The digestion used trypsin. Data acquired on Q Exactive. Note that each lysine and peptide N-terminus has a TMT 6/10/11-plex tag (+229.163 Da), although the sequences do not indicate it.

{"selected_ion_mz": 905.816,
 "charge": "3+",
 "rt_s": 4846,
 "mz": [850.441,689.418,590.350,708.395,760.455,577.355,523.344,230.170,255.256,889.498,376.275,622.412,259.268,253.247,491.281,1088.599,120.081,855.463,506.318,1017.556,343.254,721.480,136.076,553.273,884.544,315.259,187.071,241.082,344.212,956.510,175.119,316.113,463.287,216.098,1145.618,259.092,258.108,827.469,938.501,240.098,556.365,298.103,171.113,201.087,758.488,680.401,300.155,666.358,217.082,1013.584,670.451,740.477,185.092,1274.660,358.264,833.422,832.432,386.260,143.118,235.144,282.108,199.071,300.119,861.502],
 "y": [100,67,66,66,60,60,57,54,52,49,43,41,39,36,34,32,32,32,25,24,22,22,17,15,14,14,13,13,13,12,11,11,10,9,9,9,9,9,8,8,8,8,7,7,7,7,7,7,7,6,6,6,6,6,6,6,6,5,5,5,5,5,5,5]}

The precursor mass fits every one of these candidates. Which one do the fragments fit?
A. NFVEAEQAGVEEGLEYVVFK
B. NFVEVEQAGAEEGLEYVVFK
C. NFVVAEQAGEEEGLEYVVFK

The answer is C.

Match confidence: very strong, 99%
Peak annotations: 120.081 imm F; 136.076 imm Y; 143.118 internal VA-CO; 171.113 internal VA; 187.071 internal GE; 201.087 internal AE; 230.170 tag ion; 240.098 internal EQ-H2O; 241.082 internal EE-H2O; 258.108 internal EQ; 259.092 internal EE; 298.103 internal GEE-H2O; 300.155 internal VAE; 316.113 internal GEE; 344.212 b1; 358.264 y1-H2O; 376.275 y1; 463.287 a2; 491.281 b2; 506.318 y2-NH3; 523.344 y2; 590.350 b3; 622.412 y3; 689.418 b4; 721.480 y4; 760.455 b5; 861.502 a6; 884.544 y5; 889.498 b6; 1013.584 y6; 1017.556 b7; 1088.599 b8; 1145.618 b9; 1274.660 b10